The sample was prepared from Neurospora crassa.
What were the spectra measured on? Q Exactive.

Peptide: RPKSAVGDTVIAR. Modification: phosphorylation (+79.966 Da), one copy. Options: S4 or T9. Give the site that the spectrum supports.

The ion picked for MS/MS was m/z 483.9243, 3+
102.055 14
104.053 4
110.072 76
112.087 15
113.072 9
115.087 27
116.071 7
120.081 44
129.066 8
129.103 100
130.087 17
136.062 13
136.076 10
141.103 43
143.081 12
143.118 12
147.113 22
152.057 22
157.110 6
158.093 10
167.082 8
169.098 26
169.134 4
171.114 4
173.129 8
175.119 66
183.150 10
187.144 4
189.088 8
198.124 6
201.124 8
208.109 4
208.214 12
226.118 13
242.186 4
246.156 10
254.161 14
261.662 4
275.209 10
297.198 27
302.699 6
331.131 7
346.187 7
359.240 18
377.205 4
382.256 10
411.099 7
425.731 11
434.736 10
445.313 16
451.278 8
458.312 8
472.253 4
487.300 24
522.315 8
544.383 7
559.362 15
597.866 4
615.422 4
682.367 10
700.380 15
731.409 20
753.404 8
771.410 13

The site is S4, and the peptide is written RPKS(ph)AVGDTVIAR. S4 accounts for y(5) at 559.362 and y(7) at 731.409, which T9 cannot do.

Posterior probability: 0.99
Fragment ions: 175.119 y(1) +R | 246.156 y(2) +A | 359.240 y(3) +I | 458.312 y(4) +V | 559.362 y(5) +T | 731.409 y(7) +GD | 254.161 b(2) +RP | 382.256 b(3) +K | 157.110 y(1)-H2O | 158.093 y(1)-NH3 | 522.315 b(5)-H3PO4 | 261.662 b(5)-H3PO4++ | 112.087 R-NH3 immonium